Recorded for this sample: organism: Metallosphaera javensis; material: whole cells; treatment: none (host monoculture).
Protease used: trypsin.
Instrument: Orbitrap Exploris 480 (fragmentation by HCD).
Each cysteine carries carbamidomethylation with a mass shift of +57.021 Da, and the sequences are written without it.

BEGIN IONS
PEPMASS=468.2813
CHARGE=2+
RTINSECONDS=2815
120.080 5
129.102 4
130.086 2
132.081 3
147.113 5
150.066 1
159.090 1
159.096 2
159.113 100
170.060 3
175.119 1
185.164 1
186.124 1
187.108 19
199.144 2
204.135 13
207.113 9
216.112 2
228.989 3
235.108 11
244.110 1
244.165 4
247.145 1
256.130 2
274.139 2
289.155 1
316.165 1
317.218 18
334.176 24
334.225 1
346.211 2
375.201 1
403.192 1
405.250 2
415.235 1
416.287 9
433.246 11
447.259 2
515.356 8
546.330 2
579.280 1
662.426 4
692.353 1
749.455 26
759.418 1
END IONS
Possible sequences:
- SVSFVVLGK (confident)
Chemical formula: C44H74N10O12
Theoretical neutral mass: 934.5488 Da
Precursor mass error: -0.8 ppm
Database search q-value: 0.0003
Neutral mass: 934.548 Da
Order not fixed by the main ion series: S1-V2
Explained peaks: 120.080 (immonium F); 129.102 (y1-18); 130.086 (y1-17); 147.113 (y1); 159.113 (a2); 186.124 (y2-18); 187.108 (b2); 199.144 (int(VV)); 204.135 (y2); 207.113 (int(SF-28)); 235.108 (int(SF)); 247.145 (int(FV)); 256.130 (b3-18); 274.139 (b3); 316.165 (int(VSF-18)); 317.218 (y3); 334.176 (int(VSF)); 346.211 (int(FVV)); 416.287 (y4); 433.246 (int(VSFV)); 515.356 (y5); 662.426 (y6); 749.455 (y7)